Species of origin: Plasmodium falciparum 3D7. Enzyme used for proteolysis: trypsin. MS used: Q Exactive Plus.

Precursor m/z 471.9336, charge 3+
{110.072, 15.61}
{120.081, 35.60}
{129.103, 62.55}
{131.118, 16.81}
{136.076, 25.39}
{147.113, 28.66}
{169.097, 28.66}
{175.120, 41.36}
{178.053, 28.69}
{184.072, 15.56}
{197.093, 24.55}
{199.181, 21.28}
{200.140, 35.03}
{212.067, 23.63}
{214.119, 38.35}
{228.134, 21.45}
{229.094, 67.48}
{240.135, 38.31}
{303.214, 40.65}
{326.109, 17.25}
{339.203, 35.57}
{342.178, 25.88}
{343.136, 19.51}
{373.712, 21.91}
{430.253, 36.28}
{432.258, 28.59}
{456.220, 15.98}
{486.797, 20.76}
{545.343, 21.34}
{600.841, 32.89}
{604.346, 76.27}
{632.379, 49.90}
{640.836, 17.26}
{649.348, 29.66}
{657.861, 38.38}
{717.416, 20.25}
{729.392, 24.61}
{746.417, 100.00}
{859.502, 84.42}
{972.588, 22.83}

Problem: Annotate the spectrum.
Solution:
175.120 y1
197.093 b2-NH3
200.140 NL-CO internal
214.119 b2
228.134 NL internal
229.094 NN internal
303.214 y2
342.178 NNL internal
343.136 NNN internal
373.712 y6 2+
430.253 y7 2+
432.258 y3
456.220 NNNL internal
486.797 y8 2+
545.343 y4
600.841 y10 2+
632.379 y5
649.348 y11-NH3 2+
657.861 y11 2+
729.392 y6-NH3
746.417 y6
859.502 y7
972.588 y8

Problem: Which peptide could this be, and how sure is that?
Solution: VNNNLLNSIEKR
Match probability: 99%